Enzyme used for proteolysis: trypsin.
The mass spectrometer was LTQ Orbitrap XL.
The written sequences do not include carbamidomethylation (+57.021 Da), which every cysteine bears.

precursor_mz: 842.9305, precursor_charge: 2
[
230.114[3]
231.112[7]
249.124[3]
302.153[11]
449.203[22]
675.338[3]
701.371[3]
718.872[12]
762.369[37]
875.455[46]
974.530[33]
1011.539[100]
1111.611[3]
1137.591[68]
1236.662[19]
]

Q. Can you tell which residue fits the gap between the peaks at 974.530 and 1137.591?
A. Delta = 163.061; match: tyrosine (Y) (residue mass 163.063).

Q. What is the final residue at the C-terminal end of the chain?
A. Arginine [R].

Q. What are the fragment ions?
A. 1137.59 (y10), 875.46 (y8), 762.37 (y7), 974.53 (y9), 449.20 (b4), 1236.66 (y11), 718.87 (y13^2+), 302.15 (b3-H2O), 231.11 (b2-H2O), 249.12 (b2), 675.34 (y6)

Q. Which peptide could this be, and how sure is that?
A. FTAEVYVLSKEEGGR (0.99)